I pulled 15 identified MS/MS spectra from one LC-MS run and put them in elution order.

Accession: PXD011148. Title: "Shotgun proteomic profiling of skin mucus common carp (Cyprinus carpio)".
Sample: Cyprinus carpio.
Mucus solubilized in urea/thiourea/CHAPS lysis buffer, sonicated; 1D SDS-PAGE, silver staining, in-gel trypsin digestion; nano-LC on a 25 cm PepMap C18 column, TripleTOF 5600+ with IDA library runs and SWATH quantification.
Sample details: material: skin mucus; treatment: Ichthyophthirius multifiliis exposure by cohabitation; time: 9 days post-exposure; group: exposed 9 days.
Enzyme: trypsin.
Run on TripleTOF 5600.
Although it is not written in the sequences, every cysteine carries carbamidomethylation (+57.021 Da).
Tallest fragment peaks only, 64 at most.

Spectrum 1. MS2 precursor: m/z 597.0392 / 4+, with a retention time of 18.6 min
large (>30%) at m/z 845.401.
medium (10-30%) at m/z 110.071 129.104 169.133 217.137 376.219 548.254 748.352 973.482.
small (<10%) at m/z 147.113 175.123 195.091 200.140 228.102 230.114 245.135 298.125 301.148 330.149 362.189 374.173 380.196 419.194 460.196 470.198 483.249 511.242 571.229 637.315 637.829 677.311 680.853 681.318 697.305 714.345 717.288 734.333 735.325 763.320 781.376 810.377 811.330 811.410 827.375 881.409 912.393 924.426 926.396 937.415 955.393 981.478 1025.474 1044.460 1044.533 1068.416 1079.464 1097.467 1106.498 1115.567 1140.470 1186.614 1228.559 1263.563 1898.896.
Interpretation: LMELHGEGGTSSAAAKPAEGDTGAK (near certain)
Modified residues: none
Molecular formula: C98H161N29O38S
Monoisotopic mass: 2384.1278 Da
Share of listed intensity explained: 62%
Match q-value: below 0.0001
Neutral mass: 2384.128 Da
Ions assigned:
845.401 y9
129.104 y1-18
376.219 y4
217.137 a2
748.352 y8
973.482 y10
110.071 imm(H)
677.311 y7
924.426 b9
1186.614 y13
1898.896 y21
827.375 y9-18
374.173 b3
380.196 internal ELH
301.148 internal SAAA
810.377 b7
637.315 y14(2+)
714.345 y23(3+)
1044.533 y11
230.114 internal SAA
245.135 b2
200.140 y2-18
330.149 y7-18(2+)
881.409 y20(2+)
1115.567 y12
147.113 y1
1025.474 b10

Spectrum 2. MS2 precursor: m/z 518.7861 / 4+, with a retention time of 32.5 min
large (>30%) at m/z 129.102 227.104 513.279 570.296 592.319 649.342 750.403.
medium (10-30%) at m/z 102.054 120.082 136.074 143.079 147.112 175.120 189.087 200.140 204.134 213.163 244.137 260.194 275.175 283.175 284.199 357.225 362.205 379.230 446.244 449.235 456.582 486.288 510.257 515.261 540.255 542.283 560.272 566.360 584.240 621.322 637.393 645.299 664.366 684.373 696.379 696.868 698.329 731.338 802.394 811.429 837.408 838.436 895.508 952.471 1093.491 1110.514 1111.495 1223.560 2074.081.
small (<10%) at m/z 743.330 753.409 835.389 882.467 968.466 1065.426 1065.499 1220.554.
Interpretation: IVAPGKGILAADESTGSMAKR (very likely)
Modified residues: none
Molecular formula: C88H154N26O29S
Monoisotopic mass: 2071.1096 Da
Share of listed intensity explained: 23%
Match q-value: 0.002
Neutral mass: 2071.115 Da
Ions assigned:
649.342 y6
750.403 y7
592.319 y5
1223.560 y12
175.120 y1
566.360 b6
213.163 b2
284.199 b3
102.054 imm(E)
357.225 y3-17
275.175 b6-17(2+)
283.175 internal PGK

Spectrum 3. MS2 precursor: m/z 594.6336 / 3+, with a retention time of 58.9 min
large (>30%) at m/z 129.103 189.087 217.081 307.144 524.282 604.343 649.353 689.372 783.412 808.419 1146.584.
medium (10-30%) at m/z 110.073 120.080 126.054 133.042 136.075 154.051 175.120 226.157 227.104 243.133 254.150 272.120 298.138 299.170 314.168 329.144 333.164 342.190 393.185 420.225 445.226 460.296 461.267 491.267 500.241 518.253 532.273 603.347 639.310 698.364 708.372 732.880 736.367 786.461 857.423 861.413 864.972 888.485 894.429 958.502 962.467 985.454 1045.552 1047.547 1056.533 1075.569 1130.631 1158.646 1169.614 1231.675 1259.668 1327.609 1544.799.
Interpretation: SETSGDFRNALLALCK (near certain)
Modified residues: only the fixed ones
Molecular formula: C75H124N22O26S
Monoisotopic mass: 1780.8778 Da
Share of listed intensity explained: 36%
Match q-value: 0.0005
Species: Cyprinus carpio
Neutral mass: 1780.879 Da
Ions assigned:
783.412 y14(2+)
689.372 y12(2+)
129.103 y1-18
217.081 b2
189.087 a2
307.144 y2
604.343 y5
603.347 y10(2+)
732.880 y13(2+)
420.225 y3
120.080 imm(F)
491.267 y4
133.042 imm(C(cam))
299.170 internal NAL
342.190 internal RNA

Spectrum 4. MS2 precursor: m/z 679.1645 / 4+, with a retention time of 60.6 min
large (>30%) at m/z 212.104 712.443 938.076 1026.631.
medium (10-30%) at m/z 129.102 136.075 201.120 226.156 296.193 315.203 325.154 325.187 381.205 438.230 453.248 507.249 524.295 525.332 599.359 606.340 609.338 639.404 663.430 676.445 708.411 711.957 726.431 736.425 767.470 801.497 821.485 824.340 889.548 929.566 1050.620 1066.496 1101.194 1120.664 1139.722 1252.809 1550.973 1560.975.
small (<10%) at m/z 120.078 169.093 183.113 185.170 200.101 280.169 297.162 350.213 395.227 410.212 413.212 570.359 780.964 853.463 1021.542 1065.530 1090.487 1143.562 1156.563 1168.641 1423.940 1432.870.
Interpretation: VTIAQGGVLPNIQAVLLPKKTEKPAK (near certain)
Modified residues: none
Molecular formula: C124H217N33O34
Monoisotopic mass: 2712.6266 Da
Share of listed intensity explained: 56%
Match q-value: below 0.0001
Neutral mass: 2712.629 Da
Ions assigned:
1026.631 y9
938.076 y17(2+)
212.104 internal PN
315.203 y3
1139.722 y10
708.411 b8-18
325.187 internal LPN
711.957 y13(2+)
609.338 b7-18
1550.973 y14
767.470 y14-17(2+)
889.548 y16(2+)
1252.809 y11
453.248 internal PNIQ
129.102 y1-18
296.193 b3-18
821.485 b9-18
1101.194 y21(2+)
929.566 y8
201.120 b2
226.156 internal PK
676.445 y12(2+)
801.497 y7
570.359 y10(2+)
183.113 b2-18

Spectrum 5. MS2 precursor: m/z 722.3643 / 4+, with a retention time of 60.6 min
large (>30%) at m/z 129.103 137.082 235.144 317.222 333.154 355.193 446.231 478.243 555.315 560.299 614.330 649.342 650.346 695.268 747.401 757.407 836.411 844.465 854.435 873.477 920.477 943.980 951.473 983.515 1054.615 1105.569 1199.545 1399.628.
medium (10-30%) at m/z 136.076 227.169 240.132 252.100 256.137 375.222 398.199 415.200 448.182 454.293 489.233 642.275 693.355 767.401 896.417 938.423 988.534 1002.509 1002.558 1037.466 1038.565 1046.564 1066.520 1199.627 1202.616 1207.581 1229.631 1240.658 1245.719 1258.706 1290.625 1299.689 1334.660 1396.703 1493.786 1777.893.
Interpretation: TGPVASASGGAPSGGAPAPPPPGPPPPPMDLGK (very likely)
Modified residues: none
Molecular formula: C128H200N34O40S
Monoisotopic mass: 2885.4382 Da
Share of listed intensity explained: 21%
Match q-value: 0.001
Species: Cyprinus carpio
Neutral mass: 2885.428 Da
Ions assigned:
747.401 y15(2+)
129.103 y1-18
854.435 y8
1105.569 y11
650.346 y13(2+)
355.193 b4
317.222 y3
1299.689 y13
1207.581 b16-18
1396.703 y14
1202.616 y12
1493.786 y15

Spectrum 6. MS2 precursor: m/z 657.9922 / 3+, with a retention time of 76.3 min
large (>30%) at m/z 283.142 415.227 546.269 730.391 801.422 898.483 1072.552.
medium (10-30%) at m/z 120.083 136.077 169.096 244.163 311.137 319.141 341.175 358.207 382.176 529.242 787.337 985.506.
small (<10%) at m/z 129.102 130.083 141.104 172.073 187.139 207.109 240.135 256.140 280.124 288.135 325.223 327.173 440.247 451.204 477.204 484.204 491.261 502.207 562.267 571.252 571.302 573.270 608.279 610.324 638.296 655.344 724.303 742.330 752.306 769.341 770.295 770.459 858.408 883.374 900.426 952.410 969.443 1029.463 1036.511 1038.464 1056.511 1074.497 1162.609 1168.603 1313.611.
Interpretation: YFASFGNLSSPAAIMGNPK (near certain)
Modified residues: none
Molecular formula: C90H134N22O26S
Monoisotopic mass: 1970.9560 Da
Share of listed intensity explained: 72%
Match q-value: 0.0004
Neutral mass: 1970.955 Da
Ions assigned:
898.483 y9
546.269 y5
283.142 a2
730.391 y7
801.422 y8
1072.552 y11
415.227 y4
244.163 y2
311.137 b2
787.337 b7
120.083 imm(F)
985.506 y10
382.176 b3
529.242 y5-17
136.077 imm(Y)
358.207 y3
169.096 internal PA
319.141 internal FGN
900.426 b8
240.135 internal PAA
969.443 b9-18
769.341 b7-18
451.204 b4-18
141.104 internal PA-28
1074.497 b10
129.102 y1-18
172.073 internal GN
1313.611 b13
1168.603 y12-17

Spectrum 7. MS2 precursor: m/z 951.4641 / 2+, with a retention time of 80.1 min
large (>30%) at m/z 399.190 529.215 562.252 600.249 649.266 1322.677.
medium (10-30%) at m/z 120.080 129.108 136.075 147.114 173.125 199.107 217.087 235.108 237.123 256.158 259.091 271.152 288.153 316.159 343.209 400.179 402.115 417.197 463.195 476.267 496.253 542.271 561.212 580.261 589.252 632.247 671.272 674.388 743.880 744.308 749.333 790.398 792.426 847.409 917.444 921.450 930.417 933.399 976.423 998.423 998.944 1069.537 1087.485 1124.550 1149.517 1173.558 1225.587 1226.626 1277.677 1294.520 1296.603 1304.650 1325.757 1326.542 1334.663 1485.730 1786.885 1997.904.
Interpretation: TDVTYPTGFMDVVSIEK (very likely)
Modified residues: none
Molecular formula: C85H132N18O29S
Monoisotopic mass: 1900.9128 Da
Share of listed intensity explained: 34%
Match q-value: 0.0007
Neutral mass: 1900.914 Da
Ions assigned:
1322.677 y12
399.190 b4-18
649.266 internal PTGFMD
562.252 b5-18
120.080 imm(F)
1124.550 y10
417.197 b4
136.075 imm(Y)
288.153 a3
476.267 y4
1304.650 y12-18
580.261 b5
1485.730 y13
147.114 y1

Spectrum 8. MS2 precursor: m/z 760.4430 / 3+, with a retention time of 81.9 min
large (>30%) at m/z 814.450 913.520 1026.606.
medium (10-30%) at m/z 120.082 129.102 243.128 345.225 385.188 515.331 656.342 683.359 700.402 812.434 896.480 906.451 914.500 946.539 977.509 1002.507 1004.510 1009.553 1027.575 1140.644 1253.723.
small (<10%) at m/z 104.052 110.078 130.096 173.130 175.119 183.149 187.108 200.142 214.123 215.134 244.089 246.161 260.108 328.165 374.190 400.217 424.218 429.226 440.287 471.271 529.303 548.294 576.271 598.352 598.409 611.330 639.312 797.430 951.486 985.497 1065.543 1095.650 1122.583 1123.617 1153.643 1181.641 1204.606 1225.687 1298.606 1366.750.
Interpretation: KVGSLLGNSGLNLLVNNAGIVAR (very likely)
Modified residues: none
Molecular formula: C99H175N31O30
Monoisotopic mass: 2278.3121 Da
Share of listed intensity explained: 48%
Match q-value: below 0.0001
Neutral mass: 2278.307 Da
Ions assigned:
913.520 b10
814.450 y8
1026.606 b11
896.480 b10-17
1140.644 b12
1253.723 b13
700.402 y7
515.331 y5
1009.553 b11-17
345.225 y3
440.287 internal NLLV
797.430 y8-17
1123.617 b12-17
328.165 internal VNN
175.119 y1
246.161 y2

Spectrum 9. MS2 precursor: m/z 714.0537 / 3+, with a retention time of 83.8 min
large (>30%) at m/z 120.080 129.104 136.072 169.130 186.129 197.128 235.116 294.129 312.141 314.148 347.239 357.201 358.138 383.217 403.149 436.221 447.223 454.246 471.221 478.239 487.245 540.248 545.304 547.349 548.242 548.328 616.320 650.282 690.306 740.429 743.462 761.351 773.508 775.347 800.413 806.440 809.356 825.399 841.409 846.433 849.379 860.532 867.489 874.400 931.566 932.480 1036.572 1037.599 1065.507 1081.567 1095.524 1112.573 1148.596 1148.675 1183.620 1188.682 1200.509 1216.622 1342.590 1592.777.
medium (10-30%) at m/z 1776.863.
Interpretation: NQDLSPTPVEQASILSLVTK (very likely)
Modified residues: none
Molecular formula: C93H158N24O33
Monoisotopic mass: 2139.1423 Da
Share of listed intensity explained: 19%
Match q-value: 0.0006
Neutral mass: 2139.139 Da
Ions assigned:
540.248 b5-18
860.532 y8
129.104 y1-18
358.138 b3
547.349 y5
931.566 y9
1188.682 y11
773.508 y7
471.221 b4

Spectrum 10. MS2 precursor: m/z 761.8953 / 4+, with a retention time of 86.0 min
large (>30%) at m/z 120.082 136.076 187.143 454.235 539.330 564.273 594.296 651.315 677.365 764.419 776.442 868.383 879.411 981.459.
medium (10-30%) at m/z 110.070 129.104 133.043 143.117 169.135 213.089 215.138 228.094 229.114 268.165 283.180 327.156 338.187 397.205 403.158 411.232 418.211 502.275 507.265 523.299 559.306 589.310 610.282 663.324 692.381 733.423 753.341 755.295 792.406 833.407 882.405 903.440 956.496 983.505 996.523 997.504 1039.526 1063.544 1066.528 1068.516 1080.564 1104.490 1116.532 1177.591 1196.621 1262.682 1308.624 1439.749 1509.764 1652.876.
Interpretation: TLTGSVIDSGDGVTHVIPVAEGYVIGSCIK (very likely)
Modified residues: only the fixed ones
Molecular formula: C133H218N34O45S
Monoisotopic mass: 3043.5536 Da
Share of listed intensity explained: 33%
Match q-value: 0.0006
Neutral mass: 3043.552 Da
Ions assigned:
677.365 y6
564.273 y5
136.076 imm(Y)
776.442 y7
454.235 internal PVAEG
187.143 a2
129.104 y1-18
215.138 b2
507.265 y4
559.306 b6
996.523 y9
1652.876 b17
268.165 internal PVA
338.187 internal VTH
1196.621 y11
133.043 imm(C(cam))
110.070 imm(H)

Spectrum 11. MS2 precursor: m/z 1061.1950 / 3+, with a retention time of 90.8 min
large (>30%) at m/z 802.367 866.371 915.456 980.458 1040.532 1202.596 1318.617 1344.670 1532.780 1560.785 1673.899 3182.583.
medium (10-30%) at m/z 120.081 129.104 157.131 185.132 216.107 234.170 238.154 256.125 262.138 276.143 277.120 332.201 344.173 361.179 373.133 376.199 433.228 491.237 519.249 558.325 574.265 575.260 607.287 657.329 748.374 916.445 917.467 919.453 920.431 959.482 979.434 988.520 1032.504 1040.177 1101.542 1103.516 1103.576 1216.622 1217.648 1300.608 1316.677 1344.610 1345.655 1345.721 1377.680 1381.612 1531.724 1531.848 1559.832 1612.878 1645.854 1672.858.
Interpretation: AIFEEELRDLQSQIKDTSVIVEM(+15.99)DNSR (very likely)
Modified residues: oxidation on M23
Molecular formula: C134H221N37O50S
Monoisotopic mass: 3180.5609 Da
Share of listed intensity explained: 31%
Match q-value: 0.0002
Neutral mass: 3180.563 Da
Ions assigned:
915.456 y8-64
1344.670 b11
1202.596 y11-64
802.367 y7-64
866.371 y7
120.081 imm(F)
979.434 y8
574.265 y10-18(2+)
1103.516 b9
376.199 y3
919.453 y16(2+)
988.520 b8
1672.858 b14
157.131 a2
1216.622 b10
1381.612 y12
519.249 internal IFEE
332.201 b3

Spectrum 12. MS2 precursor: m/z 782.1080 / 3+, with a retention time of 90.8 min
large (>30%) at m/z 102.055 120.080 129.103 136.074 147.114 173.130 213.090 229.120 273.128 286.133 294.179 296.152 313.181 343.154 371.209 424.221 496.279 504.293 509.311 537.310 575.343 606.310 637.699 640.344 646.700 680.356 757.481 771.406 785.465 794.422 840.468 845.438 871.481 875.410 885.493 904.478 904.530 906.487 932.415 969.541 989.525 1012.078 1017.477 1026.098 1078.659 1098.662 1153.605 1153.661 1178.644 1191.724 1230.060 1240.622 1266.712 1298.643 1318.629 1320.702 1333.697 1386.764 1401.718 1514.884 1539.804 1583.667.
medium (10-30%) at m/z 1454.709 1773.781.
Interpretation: (-17.03)-QLAQIKEMVELPLRHPALFK (very likely)
Modified residues: cyclisation to pyroglutamate on the N-terminus
Molecular formula: C109H178N28O27S
Monoisotopic mass: 2343.3137 Da
Share of listed intensity explained: 33%
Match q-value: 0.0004
Neutral mass: 2343.302 Da
Ions assigned:
120.080 imm(F)
147.114 y1
885.493 b15(2+)
424.221 b4
1026.098 b18(2+)
294.179 y2
129.103 y1-18
1078.659 y9
904.530 y15(2+)
509.311 a5
1153.605 b10
102.055 imm(E)
840.468 y14(2+)
969.541 b17(2+)
537.310 b5
1191.724 y10

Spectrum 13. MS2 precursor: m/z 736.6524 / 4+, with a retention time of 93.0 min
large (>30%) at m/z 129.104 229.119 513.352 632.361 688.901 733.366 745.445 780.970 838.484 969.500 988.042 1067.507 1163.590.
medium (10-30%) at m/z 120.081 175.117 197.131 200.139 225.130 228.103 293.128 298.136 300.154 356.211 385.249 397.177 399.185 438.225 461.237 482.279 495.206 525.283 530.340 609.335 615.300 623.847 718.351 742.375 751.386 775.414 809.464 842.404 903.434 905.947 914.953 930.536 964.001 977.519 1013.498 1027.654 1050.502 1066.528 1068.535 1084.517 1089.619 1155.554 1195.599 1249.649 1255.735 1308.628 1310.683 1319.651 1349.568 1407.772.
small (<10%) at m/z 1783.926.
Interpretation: EGNANGVTLLDALDAILPPSRPTDKPLR (very likely)
Modified residues: none
Molecular formula: C128H215N37O42
Monoisotopic mass: 2942.5825 Da
Share of listed intensity explained: 47%
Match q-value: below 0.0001
Neutral mass: 2942.580 Da
Ions assigned:
838.484 y15(2+)
632.361 y11(2+)
513.352 y4
780.970 y14(2+)
688.901 y12(2+)
229.119 internal LD
745.445 y13(2+)
1067.507 b11-17
988.042 y18(2+)
969.500 b10
300.154 internal LDA
1066.528 b11-18
1155.554 b12
623.847 y11-17(2+)
175.117 y1
930.536 y17(2+)
809.464 y7-17
356.211 y6-18(2+)
385.249 y3
1084.517 b11
1407.772 y27(2+)

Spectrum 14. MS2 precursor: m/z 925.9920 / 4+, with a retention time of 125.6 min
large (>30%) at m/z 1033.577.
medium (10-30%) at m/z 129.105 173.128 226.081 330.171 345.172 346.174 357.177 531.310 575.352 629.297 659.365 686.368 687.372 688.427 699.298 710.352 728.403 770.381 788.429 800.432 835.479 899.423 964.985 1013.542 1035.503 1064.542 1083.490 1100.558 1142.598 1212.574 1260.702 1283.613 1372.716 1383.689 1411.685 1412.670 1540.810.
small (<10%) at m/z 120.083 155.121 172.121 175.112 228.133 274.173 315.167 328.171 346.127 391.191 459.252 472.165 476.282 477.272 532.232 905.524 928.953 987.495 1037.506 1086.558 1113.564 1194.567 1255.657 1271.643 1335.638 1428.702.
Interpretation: TVSPDRNELEAAQKFLEQAAIENLPTFLVELSK (very likely)
Modified residues: none
Molecular formula: C165H266N42O54
Monoisotopic mass: 3699.9360 Da
Share of listed intensity explained: 46%
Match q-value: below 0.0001
Species: Cyprinus carpio
Neutral mass: 3699.939 Da
Ions assigned:
1033.577 y9
346.174 internal PTF
835.479 y7
899.423 b8
1212.574 b11
1383.689 a13
1260.702 y11
1283.613 b12
687.372 internal PTFLVE
1372.716 y12-17
1411.685 b13
688.427 y6
173.128 a2
357.177 internal NEL
686.368 y12-18(2+)
770.381 b7
964.985 b17(2+)
1064.542 b19(2+)
459.252 y4-17
1194.567 b11-18
120.083 imm(F)

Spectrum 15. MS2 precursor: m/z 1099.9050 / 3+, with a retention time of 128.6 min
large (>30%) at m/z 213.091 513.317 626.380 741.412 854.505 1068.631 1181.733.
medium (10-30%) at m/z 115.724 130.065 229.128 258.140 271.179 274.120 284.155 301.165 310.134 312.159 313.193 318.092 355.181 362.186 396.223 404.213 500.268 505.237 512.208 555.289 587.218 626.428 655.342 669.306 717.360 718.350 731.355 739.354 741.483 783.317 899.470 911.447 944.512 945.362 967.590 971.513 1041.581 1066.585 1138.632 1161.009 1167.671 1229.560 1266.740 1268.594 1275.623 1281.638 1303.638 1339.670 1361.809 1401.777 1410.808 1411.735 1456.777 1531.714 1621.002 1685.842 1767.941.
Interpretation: GVGISDDLITLEVMSPDVCDLTLIDLPGIAR (very likely)
Modified residues: only the fixed ones
Molecular formula: C143H241N35O49S2
Monoisotopic mass: 3296.6884 Da
Share of listed intensity explained: 36%
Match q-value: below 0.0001
Neutral mass: 3296.693 Da
Ions assigned:
513.317 y5
1068.631 y10
741.412 y7
854.505 y8
1181.733 y11
967.590 y9
739.354 b8-18
318.092 internal SDD
1066.585 b11-18
229.128 y2-17
396.223 b5-18
971.513 b10
1456.777 y13
1767.941 y16